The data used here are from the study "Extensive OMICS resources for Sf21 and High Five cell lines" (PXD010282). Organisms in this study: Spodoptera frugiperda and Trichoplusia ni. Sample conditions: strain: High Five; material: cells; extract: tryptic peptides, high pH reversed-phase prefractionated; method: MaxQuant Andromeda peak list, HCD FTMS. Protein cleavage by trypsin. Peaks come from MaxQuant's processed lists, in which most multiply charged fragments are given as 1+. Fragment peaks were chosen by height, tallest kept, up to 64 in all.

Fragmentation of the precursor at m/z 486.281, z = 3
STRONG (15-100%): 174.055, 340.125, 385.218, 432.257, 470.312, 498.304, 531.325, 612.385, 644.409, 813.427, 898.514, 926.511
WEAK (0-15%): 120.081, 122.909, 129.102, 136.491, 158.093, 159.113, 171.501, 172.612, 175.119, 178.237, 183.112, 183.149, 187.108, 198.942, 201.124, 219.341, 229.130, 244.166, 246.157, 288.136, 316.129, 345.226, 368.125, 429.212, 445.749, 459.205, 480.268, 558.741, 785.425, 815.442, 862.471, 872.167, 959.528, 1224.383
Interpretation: REVLPW[+31.9898]LVSVAR - 90%
PTMs: dioxidation on W6
Molecular formula: C66H109N19O18
Calculated mass: 1455.8198 Da
Bond coverage: 9 of 11
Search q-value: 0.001
Protein: Protein purity of essence (LOC113494523, A0A7E5VK81)
Protein positions: 3349-3360
Ions assigned: {"175.119": "y1", "246.157": "y2", "345.226": "y3", "432.257": "y4", "531.325": "y5", "644.409": "y6", "862.471": "y7", "959.528": "y8", "480.268": "y8^2", "385.218": "b3", "498.304": "b4", "813.427": "b6", "926.511": "b7", "158.093": "y1-17", "229.130": "y2-17", "470.312": "a4", "785.425": "a6", "898.514": "a7", "159.113": "VS-28 internal", "187.108": "VS internal", "288.136": "PW[+31.9898]-28 internal", "316.129": "PW[+31.9898] internal", "429.212": "LPW[+31.9898] internal"}